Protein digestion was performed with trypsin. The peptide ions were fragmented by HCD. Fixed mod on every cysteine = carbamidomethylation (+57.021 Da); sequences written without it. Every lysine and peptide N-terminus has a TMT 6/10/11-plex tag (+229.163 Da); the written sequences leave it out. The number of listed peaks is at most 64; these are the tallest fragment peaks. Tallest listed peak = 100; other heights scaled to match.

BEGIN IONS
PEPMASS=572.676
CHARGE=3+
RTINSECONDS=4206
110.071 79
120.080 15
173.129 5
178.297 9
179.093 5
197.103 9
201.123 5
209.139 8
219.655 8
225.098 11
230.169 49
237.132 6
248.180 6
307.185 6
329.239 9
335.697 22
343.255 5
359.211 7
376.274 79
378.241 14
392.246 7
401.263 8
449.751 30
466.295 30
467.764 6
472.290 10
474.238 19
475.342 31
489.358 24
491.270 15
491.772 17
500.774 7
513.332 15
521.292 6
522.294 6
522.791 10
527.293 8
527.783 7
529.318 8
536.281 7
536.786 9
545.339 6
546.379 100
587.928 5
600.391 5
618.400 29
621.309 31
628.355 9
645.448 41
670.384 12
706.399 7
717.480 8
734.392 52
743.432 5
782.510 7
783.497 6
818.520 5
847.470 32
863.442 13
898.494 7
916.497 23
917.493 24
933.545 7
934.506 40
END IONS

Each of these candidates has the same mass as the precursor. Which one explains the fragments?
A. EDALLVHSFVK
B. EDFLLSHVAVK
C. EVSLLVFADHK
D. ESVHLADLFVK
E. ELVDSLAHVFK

Final answer: B, EDFLLSHVAVK. b and y ions matched: 4 for A, 12 for B, 4 for C, 4 for D and 3 for E.

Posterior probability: 0.99
Peaks accounted for:
* 110.071 = imm(H)
* 120.080 = imm(F)
* 173.129 = int. LS-CO
* 197.103 = int. SH-CO
* 201.123 = int. LS
* 209.139 = int. HV-CO
* 225.098 = int. SH
* 230.169 = intact tag
* 237.132 = int. HV
* 359.211 = b1
* 376.274 = y1
* 474.238 = b2
* 475.342 = y2
* 536.281 = b7 2+
* 536.786 = b7 2+ M+1
* 546.379 = y3
* 621.309 = b3
* 645.448 = y4
* 706.399 = a4
* 734.392 = b4
* 782.510 = y5
* 847.470 = b5
* 916.497 = b6-H2O
* 917.493 = b6-H2O M+1
* 934.506 = b6